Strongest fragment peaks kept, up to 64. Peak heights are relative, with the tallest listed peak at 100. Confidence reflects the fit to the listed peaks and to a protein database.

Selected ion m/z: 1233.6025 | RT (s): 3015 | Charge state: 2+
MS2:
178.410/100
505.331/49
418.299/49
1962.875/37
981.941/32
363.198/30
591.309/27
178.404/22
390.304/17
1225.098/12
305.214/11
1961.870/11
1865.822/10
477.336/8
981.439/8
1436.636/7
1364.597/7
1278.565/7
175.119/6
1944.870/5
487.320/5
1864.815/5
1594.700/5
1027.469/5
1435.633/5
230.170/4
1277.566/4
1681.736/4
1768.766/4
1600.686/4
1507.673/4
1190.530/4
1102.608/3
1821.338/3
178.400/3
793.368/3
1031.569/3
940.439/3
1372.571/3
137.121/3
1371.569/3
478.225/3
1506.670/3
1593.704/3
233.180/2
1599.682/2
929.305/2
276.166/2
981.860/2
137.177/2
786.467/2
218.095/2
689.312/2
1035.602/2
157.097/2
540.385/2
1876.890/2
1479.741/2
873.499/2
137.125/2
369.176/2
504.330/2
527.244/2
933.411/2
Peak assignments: 175.119 -> y1 | 276.166 -> y2 | 363.198 -> y3 | 478.225 -> y4 | 591.309 -> y5 | 793.368 -> y7 | 940.439 -> y8 | 1027.469 -> y9 | 1190.530 -> y10 | 1277.566 -> y11 | 1364.597 -> y12 | 1435.633 -> y13 | 1506.670 -> y14 | 1593.704 -> y15 | 1864.815 -> y18 | 1961.870 -> y19 | 981.439 -> y19 2+ | 418.299 -> b1 | 505.331 -> b2 | 786.467 -> b5 | 873.499 -> b6 | 1031.569 -> b8 | 1102.608 -> b9 | 689.312 -> y6-NH3 | 487.320 -> b2-H2O | 390.304 -> a1 | 477.336 -> a2 | 1225.098 -> parent-NH3 2+ | 369.176 -> internal SPPS | 527.244 -> internal PPSSSA | 305.214 -> whole tag | 1278.565 -> y11 M+1 | 1436.636 -> y13 M+1 | 1507.673 -> y14 M+1 | 1594.700 -> y15 M+1 | 1865.822 -> y18 M+1
Sequence: [TMTpro]-LSPPSSSAASSYSFSDLN[Deamidated]STR, 99%
Modified residues: a TMTpro tag on the N-terminus and deamidation on N18 | Precursor mass error: +0.9 ppm | Precursor neutral mass: 2465.190 Da

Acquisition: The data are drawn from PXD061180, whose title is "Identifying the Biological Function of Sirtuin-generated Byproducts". The analysed material came from Homo sapiens. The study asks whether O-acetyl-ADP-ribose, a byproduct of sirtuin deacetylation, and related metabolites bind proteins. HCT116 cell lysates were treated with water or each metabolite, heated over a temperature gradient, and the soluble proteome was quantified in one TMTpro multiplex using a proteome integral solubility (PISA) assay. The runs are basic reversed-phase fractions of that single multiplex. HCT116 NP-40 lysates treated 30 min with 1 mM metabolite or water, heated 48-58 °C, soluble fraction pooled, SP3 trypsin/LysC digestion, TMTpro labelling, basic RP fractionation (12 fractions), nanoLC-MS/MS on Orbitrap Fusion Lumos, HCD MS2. Conditions of this sample: strain: HCT116; material: cell lysate; extract: soluble fraction after 48-58 °C heat gradient; multiplexed treatments: water control, O-acetyl-ADP-ribose, ADP-ribose, nicotinamide, NAD, AMP (1 mM each). Proteins were cut into peptides with trypsin. MS instrument: Orbitrap Fusion Lumos | fragmentation: HCD.